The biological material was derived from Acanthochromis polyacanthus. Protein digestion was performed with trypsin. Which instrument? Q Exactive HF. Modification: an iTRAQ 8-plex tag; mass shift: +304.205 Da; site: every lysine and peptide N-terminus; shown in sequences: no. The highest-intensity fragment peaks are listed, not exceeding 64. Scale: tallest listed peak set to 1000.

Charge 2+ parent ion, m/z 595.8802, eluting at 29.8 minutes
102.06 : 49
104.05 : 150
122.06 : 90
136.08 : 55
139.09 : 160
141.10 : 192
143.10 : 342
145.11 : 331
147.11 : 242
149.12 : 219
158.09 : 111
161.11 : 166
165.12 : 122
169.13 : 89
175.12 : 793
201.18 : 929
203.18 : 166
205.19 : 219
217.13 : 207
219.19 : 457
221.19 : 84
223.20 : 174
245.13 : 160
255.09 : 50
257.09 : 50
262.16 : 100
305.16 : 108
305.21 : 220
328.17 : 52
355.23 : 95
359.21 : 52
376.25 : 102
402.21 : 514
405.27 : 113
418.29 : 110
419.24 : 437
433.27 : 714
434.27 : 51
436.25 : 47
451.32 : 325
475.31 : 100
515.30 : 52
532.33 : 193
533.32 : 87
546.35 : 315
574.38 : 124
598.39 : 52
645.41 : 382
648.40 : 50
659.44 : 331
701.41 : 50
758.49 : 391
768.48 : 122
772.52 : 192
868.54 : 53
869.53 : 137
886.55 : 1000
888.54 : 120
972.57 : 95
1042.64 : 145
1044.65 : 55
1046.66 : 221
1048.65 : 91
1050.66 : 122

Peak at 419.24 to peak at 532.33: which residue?
The separation is 113.09, consistent with leucine or isoleucine (L/I) at residue mass 113.08.

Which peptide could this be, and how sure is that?
1) QILLPFR (prob. 99%)

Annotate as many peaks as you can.
158.09 y1-NH3; 175.12 y1; 305.16 y2-NH3; 305.21 tag ion; 402.21 y3-NH3; 405.27 a1; 419.24 y3; 433.27 b1; 515.30 y4-NH3; 532.33 y4; 546.35 b2; 645.41 y5; 659.44 b3; 758.49 y6; 772.52 b4

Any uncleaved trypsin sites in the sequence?
The peptide contains none.

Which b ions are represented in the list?
b1, b2, b3 and b4.

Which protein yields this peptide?
2-oxoglutarate dehydrogenase complex component E1 (A0A3Q1G992), residues 850 to 856 (not unique: other genes encoding it, 2).

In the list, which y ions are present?
y1, y3, y4, y5 and y6.